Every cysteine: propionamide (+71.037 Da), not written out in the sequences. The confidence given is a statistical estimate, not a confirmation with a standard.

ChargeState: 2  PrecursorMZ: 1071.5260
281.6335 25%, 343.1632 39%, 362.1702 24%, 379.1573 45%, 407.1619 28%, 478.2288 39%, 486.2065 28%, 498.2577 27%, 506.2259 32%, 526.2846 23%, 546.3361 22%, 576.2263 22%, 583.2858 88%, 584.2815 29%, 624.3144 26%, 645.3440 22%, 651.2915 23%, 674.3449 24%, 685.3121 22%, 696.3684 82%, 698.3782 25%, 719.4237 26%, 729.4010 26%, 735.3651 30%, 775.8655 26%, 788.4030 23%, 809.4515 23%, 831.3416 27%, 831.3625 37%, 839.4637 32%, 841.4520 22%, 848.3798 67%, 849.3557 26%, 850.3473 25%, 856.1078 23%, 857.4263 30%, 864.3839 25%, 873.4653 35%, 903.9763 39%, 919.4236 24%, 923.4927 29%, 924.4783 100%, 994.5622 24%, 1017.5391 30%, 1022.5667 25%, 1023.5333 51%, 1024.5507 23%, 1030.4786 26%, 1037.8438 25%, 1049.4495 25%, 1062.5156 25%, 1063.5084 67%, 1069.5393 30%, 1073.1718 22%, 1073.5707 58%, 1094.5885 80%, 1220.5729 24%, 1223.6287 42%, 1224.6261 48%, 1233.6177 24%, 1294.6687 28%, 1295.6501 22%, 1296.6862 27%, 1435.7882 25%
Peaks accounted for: 583.29 y5 | 696.37 y6 | 809.45 y7 | 924.48 y8 | 1094.59 y10 | 1223.63 y11 | 1294.67 y12 | 407.16 b4 | 506.23 b5 | 848.38 b8 | 919.42 b9 | 478.23 a5 | 1062.52 parent-H2O 2+ | 343.16 int DNL | 1224.63 y11 13C
Peptide: ADGYVDNLAEAVDLLLQHAD
Confidence: 99%
Monoisotopic mass: 2141.0277 Da; Precursor error: +4.6 ppm; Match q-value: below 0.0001; Protein match: Phospholysine phosphohistidine inorganic pyrophosphate phosphatase (LHPP, Q9H008); Species: Homo sapiens; Neutral mass: 2141.037 Da

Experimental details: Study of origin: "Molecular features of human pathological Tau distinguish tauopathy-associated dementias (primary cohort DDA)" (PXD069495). Origin (species): Homo sapiens. Sample conditions: material: cerebral cortex; clinical group: chronic traumatic encephalopathy; extract: sarkosyl-insoluble fraction. The sample was digested using trypsin. The experiment used timsTOF Pro as its mass spectrometer.